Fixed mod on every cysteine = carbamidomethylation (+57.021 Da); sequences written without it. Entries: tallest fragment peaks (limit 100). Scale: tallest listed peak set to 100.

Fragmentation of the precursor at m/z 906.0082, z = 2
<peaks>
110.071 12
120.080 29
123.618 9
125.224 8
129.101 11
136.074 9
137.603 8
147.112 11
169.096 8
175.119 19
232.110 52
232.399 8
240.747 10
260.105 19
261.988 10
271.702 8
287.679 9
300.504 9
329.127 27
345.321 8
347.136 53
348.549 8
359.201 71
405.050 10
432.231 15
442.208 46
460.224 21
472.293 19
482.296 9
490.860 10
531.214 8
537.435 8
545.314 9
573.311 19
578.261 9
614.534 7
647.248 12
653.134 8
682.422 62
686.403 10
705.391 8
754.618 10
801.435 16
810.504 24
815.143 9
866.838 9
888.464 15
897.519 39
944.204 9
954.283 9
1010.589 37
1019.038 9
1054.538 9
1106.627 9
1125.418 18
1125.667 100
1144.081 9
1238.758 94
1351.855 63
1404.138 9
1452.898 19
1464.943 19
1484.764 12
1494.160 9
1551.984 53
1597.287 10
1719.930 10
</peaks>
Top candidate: CVSLLLDLSQPLLPSR
Estimated confidence: 0.99
Mods: only the fixed ones; Formula: C80H139N21O24S; Bond coverage: 11 of 15; Protein: Complement component C1q receptor (CD93, Q9NPY3); Residues: 141-156; Residues whose order the peaks leave open: C1-V2, S9-Q10, P11-L12, P14-S15
Annotation: 175.12 (y1); 232.11 (a2); 260.11 (b2); 329.13 (b3-18); 347.14 (b3); 359.20 (y3); 442.21 (b4-18); 460.22 (b4); 472.29 (y4); 545.31 (a5); 573.31 (b5); 682.42 (y6); 686.40 (b6); 897.52 (y8); 1010.59 (y9)

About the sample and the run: In terms of species, the sample is from Homo sapiens. Proteolysis: trypsin. Fragmentation technique: HCD.